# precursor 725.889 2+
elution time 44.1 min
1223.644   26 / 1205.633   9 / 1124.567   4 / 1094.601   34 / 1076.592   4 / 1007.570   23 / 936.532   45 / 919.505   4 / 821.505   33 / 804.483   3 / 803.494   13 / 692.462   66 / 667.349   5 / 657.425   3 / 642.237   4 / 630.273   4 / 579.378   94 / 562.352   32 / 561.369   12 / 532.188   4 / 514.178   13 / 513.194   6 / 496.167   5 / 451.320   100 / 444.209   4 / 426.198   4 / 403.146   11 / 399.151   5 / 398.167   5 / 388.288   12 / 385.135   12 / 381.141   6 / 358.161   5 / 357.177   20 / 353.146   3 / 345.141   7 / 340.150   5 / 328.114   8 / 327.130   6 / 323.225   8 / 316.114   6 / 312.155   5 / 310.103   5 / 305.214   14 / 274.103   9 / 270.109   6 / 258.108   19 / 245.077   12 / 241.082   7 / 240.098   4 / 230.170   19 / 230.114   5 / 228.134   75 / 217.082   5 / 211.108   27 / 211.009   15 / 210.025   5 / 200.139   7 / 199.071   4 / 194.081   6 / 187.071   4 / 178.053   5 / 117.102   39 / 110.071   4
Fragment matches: 451.320 (y1) | 579.378 (y2) | 692.462 (y3) | 821.505 (y4) | 936.532 (y5) | 1007.570 (y6) | 1094.601 (y7) | 1223.644 (y8) | 228.134 (b2) | 357.177 (b3) | 444.209 (b4) | 630.273 (b6) | 561.369 (y2-H2O) | 562.352 (y2-NH3) | 803.494 (y4-H2O) | 804.483 (y4-NH3) | 919.505 (y5-NH3) | 1076.592 (y7-H2O) | 1205.633 (y8-H2O) | 667.349 (y9-H2O 2+) | 211.108 (b2-NH3) | 340.150 (b3-NH3) | 426.198 (b4-H2O) | 200.139 (a2) | 187.071 (internal-AD) | 199.071 (internal-ES-H2O) | 217.082 (internal-ES) | 230.114 (internal-QE-CO) | 240.098 (internal-QE-H2O) | 245.077 (internal-DE) | 258.108 (internal-QE) | 274.103 (internal-SAD) | 316.114 (internal-ADE) | 327.130 (internal-QES-H2O) | 345.141 (internal-QES) | 358.161 (internal-DEL) | 403.146 (internal-ESAD) | 305.214 (whole tag)
Top candidate: VQESADELQK(+304.21)
Reliability: 0.99
Modified residues: a TMTpro tag on K10 | Calculated mass: 1449.7636 Da | Share of listed intensity explained: 78% | Observed mass: 1449.763 Da

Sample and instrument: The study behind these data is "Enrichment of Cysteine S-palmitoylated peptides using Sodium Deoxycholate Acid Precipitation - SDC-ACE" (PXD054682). Organisms in this study: Acyrthosiphon pisum and Mus musculus. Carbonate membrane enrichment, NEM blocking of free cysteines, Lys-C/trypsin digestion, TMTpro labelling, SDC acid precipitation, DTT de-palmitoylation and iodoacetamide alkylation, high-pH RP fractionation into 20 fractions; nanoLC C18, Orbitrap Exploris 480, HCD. Peptides were generated by digestion with trypsin. Precursors were fragmented using HCD.